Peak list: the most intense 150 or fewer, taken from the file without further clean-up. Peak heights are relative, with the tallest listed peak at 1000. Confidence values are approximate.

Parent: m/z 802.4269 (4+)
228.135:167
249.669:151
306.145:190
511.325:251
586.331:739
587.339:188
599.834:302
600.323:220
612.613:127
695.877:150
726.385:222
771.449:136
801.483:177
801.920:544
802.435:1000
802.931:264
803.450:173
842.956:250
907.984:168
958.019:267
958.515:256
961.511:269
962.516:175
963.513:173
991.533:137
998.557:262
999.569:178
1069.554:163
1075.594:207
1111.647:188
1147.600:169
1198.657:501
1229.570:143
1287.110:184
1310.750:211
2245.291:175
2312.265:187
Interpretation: KPVSVFQQTNYTENFIQAILDAIPAKDR (confidence 90%)
Elemental formula: C145H228N38O44 | Theoretical neutral mass: 3205.6772 Da | Share of listed intensity explained: 33% | Cleavages seen: 8 of 27 | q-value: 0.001 | Taxon: Nematostella vectensis | Residues whose order the peaks leave open: K1-V3, S4-V5, F6-Y11, T12-E13, N14-I16, Q17-A18, L20-I23, P24-R28
Matched peaks: y5 586.33, y9 998.56, y10 1111.65, y12 1310.75, y15(2+) 842.96, y17(2+) 958.02, y25(3+) 961.51, b5 511.33, y5 isotope 587.34, y17(2+) isotope 958.52, y9 isotope 999.57

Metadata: The sample under study is from Nematostella vectensis. Proteins were subjected to digestion with trypsin. The mass spectrometer used was Q Exactive, with HCD as the fragmentation method.